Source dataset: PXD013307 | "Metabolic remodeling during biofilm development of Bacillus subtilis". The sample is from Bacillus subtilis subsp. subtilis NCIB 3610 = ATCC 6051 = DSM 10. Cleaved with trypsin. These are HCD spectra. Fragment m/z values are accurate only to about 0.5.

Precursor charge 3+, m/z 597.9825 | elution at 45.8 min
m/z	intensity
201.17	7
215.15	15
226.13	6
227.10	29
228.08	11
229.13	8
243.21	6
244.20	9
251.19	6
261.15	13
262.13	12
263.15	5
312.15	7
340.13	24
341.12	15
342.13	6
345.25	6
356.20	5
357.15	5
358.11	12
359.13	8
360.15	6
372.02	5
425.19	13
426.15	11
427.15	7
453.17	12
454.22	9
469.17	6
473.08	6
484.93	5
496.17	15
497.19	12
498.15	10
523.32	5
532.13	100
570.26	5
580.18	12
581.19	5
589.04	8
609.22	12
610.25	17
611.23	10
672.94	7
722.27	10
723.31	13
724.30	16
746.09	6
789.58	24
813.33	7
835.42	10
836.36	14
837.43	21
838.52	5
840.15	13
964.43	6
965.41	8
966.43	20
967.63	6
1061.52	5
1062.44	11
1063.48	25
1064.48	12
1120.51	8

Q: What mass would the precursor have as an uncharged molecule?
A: Computed: 1790.926 Da. Method: (m/z − 1.00728) × 3.

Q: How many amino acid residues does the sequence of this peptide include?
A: 15 residues long.

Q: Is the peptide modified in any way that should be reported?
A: No, none.

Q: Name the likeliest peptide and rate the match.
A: LTSEQIGHLFYLENK [0.95]

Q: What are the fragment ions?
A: b2 at 215.15, y2-17 at 244.20, y2 at 261.15, b7-18^2+ at 356.20, y8-18^2+ at 523.32, y8^2+ at 532.13, y12^2+ at 746.09, y13^2+ at 789.58, y6 at 813.33, y14^2+ at 840.15, y8 at 1063.48, y8 isotope at 1064.48, y9 at 1120.51

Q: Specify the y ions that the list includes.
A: y2, y6, y8, y9, y12, y13 and y14.

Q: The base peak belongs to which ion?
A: That peak, m/z 532.13, is y8^2+: the last 8 residues (HLFYLENK), charge 2+.

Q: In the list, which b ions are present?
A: b2.

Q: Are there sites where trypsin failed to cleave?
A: Count: 0.